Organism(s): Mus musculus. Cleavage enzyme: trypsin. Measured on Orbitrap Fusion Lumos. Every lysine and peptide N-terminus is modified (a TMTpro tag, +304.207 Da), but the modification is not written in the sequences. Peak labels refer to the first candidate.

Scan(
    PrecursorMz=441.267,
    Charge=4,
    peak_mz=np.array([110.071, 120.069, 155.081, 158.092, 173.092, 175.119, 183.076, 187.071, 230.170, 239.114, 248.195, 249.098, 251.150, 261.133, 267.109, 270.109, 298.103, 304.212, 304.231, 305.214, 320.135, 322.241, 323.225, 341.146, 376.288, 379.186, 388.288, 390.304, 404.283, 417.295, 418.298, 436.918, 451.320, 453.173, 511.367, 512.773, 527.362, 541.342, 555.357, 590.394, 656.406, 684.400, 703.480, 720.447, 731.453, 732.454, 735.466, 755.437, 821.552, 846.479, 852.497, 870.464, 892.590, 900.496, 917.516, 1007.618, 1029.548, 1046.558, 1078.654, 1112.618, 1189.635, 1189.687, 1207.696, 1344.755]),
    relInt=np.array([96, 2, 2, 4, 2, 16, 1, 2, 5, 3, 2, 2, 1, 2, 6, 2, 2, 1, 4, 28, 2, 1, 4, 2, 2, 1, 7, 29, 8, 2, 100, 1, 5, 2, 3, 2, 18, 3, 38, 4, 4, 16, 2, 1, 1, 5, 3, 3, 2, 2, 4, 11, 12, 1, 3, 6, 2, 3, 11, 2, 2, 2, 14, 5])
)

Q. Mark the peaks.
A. 175.119 -> y1 | 304.212 -> y2²⁺ | 821.552 -> y4 | 892.590 -> y5 | 1007.618 -> y6 | 1078.654 -> y7 | 1207.696 -> y8 | 1344.755 -> y9 | 418.298 -> b1 | 555.357 -> b2 | 684.400 -> b3 | 755.437 -> b4 | 870.464 -> b5 | 158.092 -> y1-NH3 | 590.394 -> y2-NH3 | 703.480 -> y3-NH3 | 1189.687 -> y8-H2O | 512.773 -> b7-H2O²⁺ | 390.304 -> a1 | 527.362 -> a2 | 656.406 -> a3 | 155.081 -> int AT-H2O | 173.092 -> int AT | 187.071 -> int AD | 239.114 -> int HE-CO | 249.098 -> int HE-H2O | 267.109 -> int HE | 453.173 -> int HEAD | 110.071 -> imm. H | 305.214 -> cleaved tag

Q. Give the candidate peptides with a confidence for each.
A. LHEADATLKR [almost certain]